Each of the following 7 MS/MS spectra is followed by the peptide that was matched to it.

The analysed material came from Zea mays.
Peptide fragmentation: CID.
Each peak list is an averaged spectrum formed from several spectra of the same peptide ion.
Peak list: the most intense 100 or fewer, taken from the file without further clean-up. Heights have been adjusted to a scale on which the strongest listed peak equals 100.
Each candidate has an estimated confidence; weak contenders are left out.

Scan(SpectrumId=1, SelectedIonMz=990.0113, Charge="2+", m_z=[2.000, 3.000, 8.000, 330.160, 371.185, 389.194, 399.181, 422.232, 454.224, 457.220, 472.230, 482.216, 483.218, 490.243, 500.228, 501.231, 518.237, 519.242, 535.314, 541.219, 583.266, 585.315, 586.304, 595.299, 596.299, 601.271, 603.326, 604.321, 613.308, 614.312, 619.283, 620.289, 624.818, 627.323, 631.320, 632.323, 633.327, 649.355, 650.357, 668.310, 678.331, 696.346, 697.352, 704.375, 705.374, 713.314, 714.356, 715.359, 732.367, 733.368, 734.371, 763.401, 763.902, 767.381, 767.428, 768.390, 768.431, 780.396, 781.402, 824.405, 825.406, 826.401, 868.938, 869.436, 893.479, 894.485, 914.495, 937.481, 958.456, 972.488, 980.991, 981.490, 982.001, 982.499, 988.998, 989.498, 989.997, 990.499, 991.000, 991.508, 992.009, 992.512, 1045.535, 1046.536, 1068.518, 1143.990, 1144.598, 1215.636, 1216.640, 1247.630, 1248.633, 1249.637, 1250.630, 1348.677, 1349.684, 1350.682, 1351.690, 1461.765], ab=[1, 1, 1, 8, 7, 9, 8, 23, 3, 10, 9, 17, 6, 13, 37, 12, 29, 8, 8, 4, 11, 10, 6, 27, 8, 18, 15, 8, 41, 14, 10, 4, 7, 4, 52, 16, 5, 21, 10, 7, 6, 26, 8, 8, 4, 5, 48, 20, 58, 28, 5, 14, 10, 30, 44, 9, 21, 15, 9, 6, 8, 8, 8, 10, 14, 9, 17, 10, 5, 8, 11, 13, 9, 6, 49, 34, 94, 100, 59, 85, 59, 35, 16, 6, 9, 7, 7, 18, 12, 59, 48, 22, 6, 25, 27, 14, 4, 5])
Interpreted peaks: y3 +FQK (422.232), y4 +I (535.314), y5 +N (649.355), y6 +M (780.396), y7 +L (893.479), y10 +PEQ (1247.630), y11 +T (1348.677), y12 +I (1461.765), y15++ +SST (868.938), b3 +LES (330.160), b5 +ST (518.237), b6 +I (631.320), b7 +T (732.367), b9 +PE (958.456), b4-H2O (399.181), b5-H2O (500.228), b6-H2O (613.308), b7-H2O (714.356), b10-H2O (1068.518), a5 (490.243), a6 (603.326), a7 (704.375), parent-H2O++ (980.991), parent++ (989.997), int. EQL (371.185), int. SSTI (389.194), int. PEQLMN (713.314), b5-H2O 13C (501.231), b5 13C (519.242), a6 13C (604.321), b6-H2O 13C (614.312), b6 13C (632.323), b6 13C2 (633.327), y5 13C (650.357), a7 13C (705.374), b7-H2O 13C (715.359), b7 13C (733.368), b7 13C2 (734.371), y6 13C (781.402), y15++ 13C (869.436), y7 13C (894.485), parent-H2O++ 13C (981.490), parent-H2O++ 13C2 (982.001), parent-H2O++ 13C3 (982.499), parent++ 13C (990.499), parent++ 13C2 (991.000), parent++ 13C3 (991.508), y10 13C (1248.633), y10 13C2 (1249.637), y10 13C3 (1250.630), y11 13C (1349.684), y11 13C2 (1350.682), y11 13C3 (1351.690)
Suggested sequence: LESSTITPEQLMNIFQK 99%
Formula: C87H143N21O29S

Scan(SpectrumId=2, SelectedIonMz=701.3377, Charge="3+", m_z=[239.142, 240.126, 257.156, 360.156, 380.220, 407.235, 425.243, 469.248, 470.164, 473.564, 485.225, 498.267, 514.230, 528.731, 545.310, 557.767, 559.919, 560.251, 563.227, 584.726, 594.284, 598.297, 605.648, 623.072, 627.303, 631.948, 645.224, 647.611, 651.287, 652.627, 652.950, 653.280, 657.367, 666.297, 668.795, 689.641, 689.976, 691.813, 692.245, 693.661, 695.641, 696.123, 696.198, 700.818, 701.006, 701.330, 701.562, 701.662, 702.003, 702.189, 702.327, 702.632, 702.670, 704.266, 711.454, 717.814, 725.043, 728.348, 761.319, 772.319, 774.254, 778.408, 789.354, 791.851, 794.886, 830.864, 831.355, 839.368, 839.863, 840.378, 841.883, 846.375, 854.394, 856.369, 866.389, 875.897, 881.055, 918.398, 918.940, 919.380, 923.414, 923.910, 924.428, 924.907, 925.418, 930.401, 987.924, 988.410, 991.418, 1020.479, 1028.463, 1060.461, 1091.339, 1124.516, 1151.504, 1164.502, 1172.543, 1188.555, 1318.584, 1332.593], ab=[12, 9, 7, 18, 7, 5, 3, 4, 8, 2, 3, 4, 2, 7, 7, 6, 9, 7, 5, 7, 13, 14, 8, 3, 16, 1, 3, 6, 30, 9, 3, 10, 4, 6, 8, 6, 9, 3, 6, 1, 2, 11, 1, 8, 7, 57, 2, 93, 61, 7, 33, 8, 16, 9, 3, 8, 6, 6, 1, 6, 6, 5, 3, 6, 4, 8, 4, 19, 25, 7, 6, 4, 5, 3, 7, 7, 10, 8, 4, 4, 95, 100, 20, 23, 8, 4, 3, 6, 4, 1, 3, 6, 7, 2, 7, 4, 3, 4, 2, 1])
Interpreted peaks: y4 (514.230), y5 +H (651.287), y10++ (594.284), y11 +M (1318.584), y14++ +PFD (839.368), y16++ +PA (923.414), b2 +KQ (257.156), b4 +PA (425.243), b10++ (557.767), b14++ (794.886), y14-NH3++ (830.864), y15-NH3++ (866.389), b2-H2O (239.142), b2-NH3 (240.126), b4-H2O (407.235), b9-NH3++ (485.225), parent-NH3+++ (695.641), parent+++ (701.330), int. PFD (360.156), parent+++ 13C (701.662), parent+++ 13C2 (702.003), parent+++ 13C3 (702.327), y14-NH3++ 13C (831.355), y14++ 13C (839.863), y14++ 13C2 (840.378), y16++ 13C (923.910)
Suggested sequence: KQPAPFDMAQSIHHDSHR 90%
Formula: C90H136N30O27S

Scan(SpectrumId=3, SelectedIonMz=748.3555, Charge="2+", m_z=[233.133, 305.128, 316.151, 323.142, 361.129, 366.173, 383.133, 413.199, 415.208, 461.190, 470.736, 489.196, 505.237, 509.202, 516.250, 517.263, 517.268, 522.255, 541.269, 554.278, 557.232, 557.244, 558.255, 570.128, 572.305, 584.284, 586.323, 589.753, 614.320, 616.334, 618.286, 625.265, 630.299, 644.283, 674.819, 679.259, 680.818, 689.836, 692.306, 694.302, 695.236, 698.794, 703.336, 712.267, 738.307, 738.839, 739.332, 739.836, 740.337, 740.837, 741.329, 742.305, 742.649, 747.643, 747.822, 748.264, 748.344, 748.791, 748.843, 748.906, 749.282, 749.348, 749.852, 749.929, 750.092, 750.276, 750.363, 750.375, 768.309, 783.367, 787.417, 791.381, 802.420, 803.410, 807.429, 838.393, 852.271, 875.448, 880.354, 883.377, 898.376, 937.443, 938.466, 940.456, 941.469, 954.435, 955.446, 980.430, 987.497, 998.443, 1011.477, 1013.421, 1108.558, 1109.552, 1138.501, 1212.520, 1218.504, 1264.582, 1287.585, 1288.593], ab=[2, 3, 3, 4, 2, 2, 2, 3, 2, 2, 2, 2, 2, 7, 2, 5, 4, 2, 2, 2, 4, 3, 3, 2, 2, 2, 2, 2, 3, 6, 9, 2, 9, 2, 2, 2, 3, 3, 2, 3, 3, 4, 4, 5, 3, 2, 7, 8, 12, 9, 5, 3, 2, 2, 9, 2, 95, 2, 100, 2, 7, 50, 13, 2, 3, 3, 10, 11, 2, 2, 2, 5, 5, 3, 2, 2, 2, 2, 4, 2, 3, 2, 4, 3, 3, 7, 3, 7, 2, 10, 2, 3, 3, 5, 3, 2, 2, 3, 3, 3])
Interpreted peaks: y5 (517.268), y6 +V (616.334), y7 +W (802.420), y9 +NA (987.497), y12 +NGE (1287.585), y12++ (644.283), b3 +HAN (323.142), b5 +GE (509.202), b7 +NA (694.302), b8 +W (880.354), b12 (1264.582), b3-H2O (305.128), parent-H2O++ (739.332), parent-NH3++ (739.836), parent++ (748.344), parent-NH3++ 13C (740.337), parent-NH3++ 13C2 (740.837), parent-NH3++ 13C3 (741.329), parent++ 13C (748.843), parent++ 13C2 (749.348), parent++ 13C3 (749.852), y7 13C (803.410), y12 13C (1288.593)
Suggested sequence: HANGENAWVGIDGR 99%
Formula: C63H94N22O21

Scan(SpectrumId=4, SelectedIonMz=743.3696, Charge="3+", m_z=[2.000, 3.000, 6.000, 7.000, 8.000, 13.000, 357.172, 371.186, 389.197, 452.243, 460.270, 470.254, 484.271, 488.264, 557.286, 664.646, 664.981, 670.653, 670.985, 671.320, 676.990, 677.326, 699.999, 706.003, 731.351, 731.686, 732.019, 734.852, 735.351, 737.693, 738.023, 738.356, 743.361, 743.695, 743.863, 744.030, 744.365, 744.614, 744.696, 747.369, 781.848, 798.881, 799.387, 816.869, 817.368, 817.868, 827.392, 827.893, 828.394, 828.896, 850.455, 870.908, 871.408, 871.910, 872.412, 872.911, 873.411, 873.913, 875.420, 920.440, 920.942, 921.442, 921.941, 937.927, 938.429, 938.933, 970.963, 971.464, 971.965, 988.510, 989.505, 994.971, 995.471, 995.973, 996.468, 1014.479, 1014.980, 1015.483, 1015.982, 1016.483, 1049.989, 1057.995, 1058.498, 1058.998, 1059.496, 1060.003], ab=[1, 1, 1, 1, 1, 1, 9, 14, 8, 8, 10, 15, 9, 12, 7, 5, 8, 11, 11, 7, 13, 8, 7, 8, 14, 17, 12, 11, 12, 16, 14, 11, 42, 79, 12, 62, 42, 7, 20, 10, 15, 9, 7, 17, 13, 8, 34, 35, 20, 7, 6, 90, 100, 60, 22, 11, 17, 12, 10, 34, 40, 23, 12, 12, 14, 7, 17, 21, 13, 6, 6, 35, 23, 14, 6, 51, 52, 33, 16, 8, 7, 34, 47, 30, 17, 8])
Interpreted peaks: y6 (747.369), y7 +Q (875.420), y12++ (734.852), y13++ +Q (798.881), y14++ +G (827.392), y15++ +S (870.908), y16++ +V (920.440), y18++ +ST (1014.479), y19++ +S (1057.995), b4 (389.197), b5 +V (488.264), b4-H2O (371.186), b5-H2O (470.254), b6-H2O (557.286), a5 (460.270), parent+++ (743.361), int. QLD (357.172), y12++ 13C (735.351), parent+++ 13C (743.695), parent+++ 13C2 (744.030), parent+++ 13C3 (744.365), y13++ 13C (799.387), y14++ 13C (827.893), y14++ 13C2 (828.394), y14++ 13C3 (828.896), y15++ 13C (871.408), y15++ 13C2 (871.910), y15++ 13C3 (872.412), y16++ 13C (920.942), y16++ 13C2 (921.442), y16++ 13C3 (921.941), y18++ 13C (1014.980), y18++ 13C2 (1015.483), y18++ 13C3 (1015.982), y19++ 13C (1058.498), y19++ 13C2 (1058.998), y19++ 13C3 (1059.496)
Suggested sequence: ISSTVSGQLDDHLQSWDALR 99%
Formula: C95H150N28O34

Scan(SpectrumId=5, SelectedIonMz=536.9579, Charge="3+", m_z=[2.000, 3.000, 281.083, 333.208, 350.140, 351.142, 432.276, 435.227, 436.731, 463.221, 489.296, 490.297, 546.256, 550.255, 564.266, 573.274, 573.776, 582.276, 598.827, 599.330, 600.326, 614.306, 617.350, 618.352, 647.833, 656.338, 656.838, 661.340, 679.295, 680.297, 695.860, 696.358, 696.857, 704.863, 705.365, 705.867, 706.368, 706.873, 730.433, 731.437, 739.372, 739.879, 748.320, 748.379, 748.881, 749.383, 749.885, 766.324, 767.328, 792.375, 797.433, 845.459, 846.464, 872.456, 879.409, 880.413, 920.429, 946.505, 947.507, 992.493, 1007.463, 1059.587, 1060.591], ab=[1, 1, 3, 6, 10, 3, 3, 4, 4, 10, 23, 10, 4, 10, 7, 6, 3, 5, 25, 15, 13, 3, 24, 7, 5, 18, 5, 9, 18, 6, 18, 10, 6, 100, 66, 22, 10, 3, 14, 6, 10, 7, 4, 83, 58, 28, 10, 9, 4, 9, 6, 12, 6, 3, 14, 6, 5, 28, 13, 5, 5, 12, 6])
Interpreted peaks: y3 +SVK (333.208), y4 +V (432.276), y5 +G (489.296), y6 +Q (617.350), y7 +L (730.433), y8 +D (845.459), y9 +T (946.505), y10 +L (1059.587), y11++ +H (598.827), y12++ +D (656.338), y13++ +P (704.863), y14++ +S (748.379), b5 (550.255), b8 +LTD (879.409), b9 +L (992.493), y13-H2O++ (695.860), y14-H2O++ (739.372), int. PDH (350.140), int. PDHL (463.221), int. PDHLT (564.266), int. PDHLTD (679.295), int. PDH 13C (351.142), y5 13C (490.297), y11++ 13C (599.330), y6 13C (618.352), y12++ 13C (656.838), int. PDHLTD 13C (680.297), y13-H2O++ 13C (696.358), y13-H2O++ 13C2 (696.857), y13++ 13C (705.365), y13++ 13C2 (705.867), y13++ 13C3 (706.368), y7 13C (731.437), y14-H2O++ 13C (739.879), y14++ 13C (748.881), y14++ 13C2 (749.383), y14++ 13C3 (749.885), y8 13C (846.464), b8 13C (880.413), y9 13C (947.507), y10 13C (1060.591)
Suggested sequence: ISPDHLTDLQGVSVK 99%
Formula: C70H117N19O24

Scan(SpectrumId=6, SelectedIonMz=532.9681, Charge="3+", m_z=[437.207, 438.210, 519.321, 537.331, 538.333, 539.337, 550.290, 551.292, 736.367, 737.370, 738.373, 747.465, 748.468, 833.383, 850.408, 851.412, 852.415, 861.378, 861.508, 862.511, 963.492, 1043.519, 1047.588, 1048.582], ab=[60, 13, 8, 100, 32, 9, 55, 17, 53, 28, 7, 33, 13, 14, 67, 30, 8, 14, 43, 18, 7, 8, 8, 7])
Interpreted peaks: y3 +FDR (437.207), y4 +I (550.290), y5 +W (736.367), y6 +N (850.408), y7 +I (963.492), b5 (537.331), b7 +PI (747.465), b8 +N (861.508), b9 +W (1047.588), y6-NH3 (833.383), y8-NH3 (1043.519), b5-H2O (519.321), y3 13C (438.210), b5 13C (538.333), b5 13C2 (539.337), y4 13C (551.292), y5 13C (737.370), y5 13C2 (738.373), b7 13C (748.468), y6 13C (851.412), y6 13C2 (852.415), b8 13C (862.511), b9 13C (1048.582)
Suggested sequence: KPTPIPINWIFDR 99%
Formula: C77H117N19O18

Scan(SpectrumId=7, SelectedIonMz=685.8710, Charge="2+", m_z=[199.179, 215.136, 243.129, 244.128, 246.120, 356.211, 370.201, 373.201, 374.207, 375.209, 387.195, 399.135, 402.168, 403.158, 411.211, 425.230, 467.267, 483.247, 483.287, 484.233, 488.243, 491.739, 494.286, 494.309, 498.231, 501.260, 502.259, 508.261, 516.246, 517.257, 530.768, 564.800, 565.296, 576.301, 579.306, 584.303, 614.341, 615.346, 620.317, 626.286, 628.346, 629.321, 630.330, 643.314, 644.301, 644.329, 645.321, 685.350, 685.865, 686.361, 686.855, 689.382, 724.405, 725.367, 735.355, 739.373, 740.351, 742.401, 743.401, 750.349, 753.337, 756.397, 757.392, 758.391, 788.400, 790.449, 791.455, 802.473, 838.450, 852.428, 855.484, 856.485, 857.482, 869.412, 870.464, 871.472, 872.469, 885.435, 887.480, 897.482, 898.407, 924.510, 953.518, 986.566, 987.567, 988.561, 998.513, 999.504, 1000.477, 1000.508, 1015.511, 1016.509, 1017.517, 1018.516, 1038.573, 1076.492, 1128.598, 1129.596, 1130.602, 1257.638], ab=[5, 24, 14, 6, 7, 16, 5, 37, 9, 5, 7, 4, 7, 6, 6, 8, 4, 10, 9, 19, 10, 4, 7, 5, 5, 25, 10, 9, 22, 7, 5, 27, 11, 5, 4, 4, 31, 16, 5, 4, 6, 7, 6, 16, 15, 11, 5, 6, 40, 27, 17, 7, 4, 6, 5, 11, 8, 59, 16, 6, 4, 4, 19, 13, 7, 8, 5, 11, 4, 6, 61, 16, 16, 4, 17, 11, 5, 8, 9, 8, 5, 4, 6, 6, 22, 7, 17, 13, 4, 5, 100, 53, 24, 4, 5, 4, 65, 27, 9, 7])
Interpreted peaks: y3 +PEK (373.201), y4 +Q (501.260), y5 +L (614.341), y6 +Q (742.401), y7 +L (855.484), y8 +C(+57.02) (1015.511), y8++ (508.261), y9 +I (1128.598), y9++ (564.800), y10 +E (1257.638), b2 +LE (243.129), b3 +I (356.211), b4 +C(+57.02) (516.246), b5 +L (629.321), b6 +Q (757.392), b7 +L (870.464), b8 +Q (998.513), y4-H2O (483.247), y4-NH3 (484.233), y6-H2O (724.405), y6-NH3 (725.367), y7-NH3 (838.450), y10-H2O++ (620.317), b4-H2O (498.231), b6-H2O (739.373), b6-NH3 (740.351), a2 (215.136), a4 (488.243), parent++ (685.865), int. QLQ (370.201), int. IC(+57.02)L (387.195), int. EIC(+57.02) (403.158), int. LQLQ (483.287), b2 13C (244.128), y3 13C (374.207), y4 13C (502.259), b4 13C (517.257), y9++ 13C (565.296), y5 13C (615.346), parent++ 13C (686.361), parent++ 13C2 (686.855), y6 13C (743.401), b6 13C (758.391), y7 13C (856.485), y7 13C2 (857.482), b7 13C (871.472), b7 13C2 (872.469), b8 13C (999.504), b8 13C2 (1000.508), y8 13C (1016.509), y8 13C2 (1017.517), y8 13C3 (1018.516), y9 13C (1129.596), y9 13C2 (1130.602)
Suggested sequence: LEIC(+57.02)LQLQPEK 99%
Formula: C60H103N15O19S